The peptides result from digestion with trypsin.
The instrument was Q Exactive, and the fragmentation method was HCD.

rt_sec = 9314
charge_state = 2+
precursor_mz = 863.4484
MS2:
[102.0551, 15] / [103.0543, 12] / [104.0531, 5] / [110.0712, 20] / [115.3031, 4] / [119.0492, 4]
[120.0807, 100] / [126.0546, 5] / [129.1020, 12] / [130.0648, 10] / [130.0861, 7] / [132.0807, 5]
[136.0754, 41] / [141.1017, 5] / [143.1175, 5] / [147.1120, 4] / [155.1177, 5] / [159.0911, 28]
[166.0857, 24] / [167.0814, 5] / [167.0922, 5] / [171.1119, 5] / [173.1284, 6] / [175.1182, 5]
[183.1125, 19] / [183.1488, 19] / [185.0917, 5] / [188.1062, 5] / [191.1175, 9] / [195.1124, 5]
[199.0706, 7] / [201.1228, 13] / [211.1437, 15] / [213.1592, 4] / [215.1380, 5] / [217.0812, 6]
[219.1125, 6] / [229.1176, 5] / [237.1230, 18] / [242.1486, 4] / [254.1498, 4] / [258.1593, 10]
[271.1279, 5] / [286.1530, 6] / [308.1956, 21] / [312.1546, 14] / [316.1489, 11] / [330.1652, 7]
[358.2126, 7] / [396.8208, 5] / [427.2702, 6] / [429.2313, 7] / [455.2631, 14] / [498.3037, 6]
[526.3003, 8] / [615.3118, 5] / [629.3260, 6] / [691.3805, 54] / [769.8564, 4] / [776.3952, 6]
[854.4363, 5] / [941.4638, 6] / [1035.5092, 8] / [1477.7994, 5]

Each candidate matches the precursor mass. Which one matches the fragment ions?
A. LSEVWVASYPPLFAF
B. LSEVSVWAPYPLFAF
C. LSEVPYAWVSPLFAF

(A)

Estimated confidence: 99%
Peak labels:
102.06: imm. E
120.08: imm. F
136.08: imm. Y
143.12: VA-CO internal
159.09: imm. W
166.09: y1
171.11: VA internal
173.13: a2
183.11: b2-H2O
183.15: PL-CO internal
195.11: PP internal
199.07: SE-H2O internal
201.12: b2
211.14: PL internal
217.08: SE internal
219.11: y2-H2O
229.12: EV internal
237.12: y2
258.16: VW-CO internal
286.15: VW internal
308.20: PPL internal
312.15: b3-H2O
316.15: SEV internal
330.17: b3
358.21: PLF internal
429.23: b4
455.26: PPLF internal
526.30: PPLFA internal
615.31: b5
691.38: y6
854.44: y7
941.46: y8
1035.51: b9